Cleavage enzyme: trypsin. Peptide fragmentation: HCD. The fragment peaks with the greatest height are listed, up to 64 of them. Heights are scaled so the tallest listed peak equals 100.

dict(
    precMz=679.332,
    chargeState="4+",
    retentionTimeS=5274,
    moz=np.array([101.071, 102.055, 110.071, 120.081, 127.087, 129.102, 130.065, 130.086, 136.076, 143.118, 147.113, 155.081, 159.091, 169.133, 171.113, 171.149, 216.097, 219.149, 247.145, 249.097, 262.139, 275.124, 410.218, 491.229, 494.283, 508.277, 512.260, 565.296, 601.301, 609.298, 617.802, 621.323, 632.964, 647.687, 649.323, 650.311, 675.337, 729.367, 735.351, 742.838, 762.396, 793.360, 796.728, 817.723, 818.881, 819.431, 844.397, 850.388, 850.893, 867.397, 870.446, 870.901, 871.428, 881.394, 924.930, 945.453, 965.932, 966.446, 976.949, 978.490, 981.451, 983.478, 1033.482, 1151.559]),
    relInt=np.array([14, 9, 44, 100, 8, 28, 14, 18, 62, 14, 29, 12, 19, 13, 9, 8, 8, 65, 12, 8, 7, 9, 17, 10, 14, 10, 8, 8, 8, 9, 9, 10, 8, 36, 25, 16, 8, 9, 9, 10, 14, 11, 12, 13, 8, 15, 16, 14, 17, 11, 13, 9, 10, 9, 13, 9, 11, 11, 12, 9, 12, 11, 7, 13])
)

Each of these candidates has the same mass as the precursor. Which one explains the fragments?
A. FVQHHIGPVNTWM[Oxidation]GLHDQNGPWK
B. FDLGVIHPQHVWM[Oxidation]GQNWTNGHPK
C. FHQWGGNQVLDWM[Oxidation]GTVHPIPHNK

A fits best. Matched b and y ion counts: 20 for A, 2 for B and 2 for C.

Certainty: 99%
Explained peaks: 101.071 imm(Q), 110.071 imm(H), 120.081 imm(F), 127.087 internal GP-CO, 129.102 y1-H2O, 130.086 y1-NH3, 143.118 internal IG-CO, 147.113 y1, 155.081 internal GP, 159.091 imm(W), 171.113 internal IG, 216.097 internal NT, 219.149 a2, 247.145 b2, 275.124 internal HH, 410.218 b7(2+), 491.229 y8(2+), 508.277 b9(2+), 512.260 b4, 565.296 b10(2+), 601.301 y5, 621.323 a5, 649.323 b5, 729.367 y6, 742.838 y12(2+), 762.396 b6, 793.360 y13(2+), 819.431 b7, 844.397 y7, 850.388 y14(2+), 850.893 y14(2+) 13C, 976.949 y17(2+), 981.451 y8, 1033.482 y18(2+), 1151.559 y10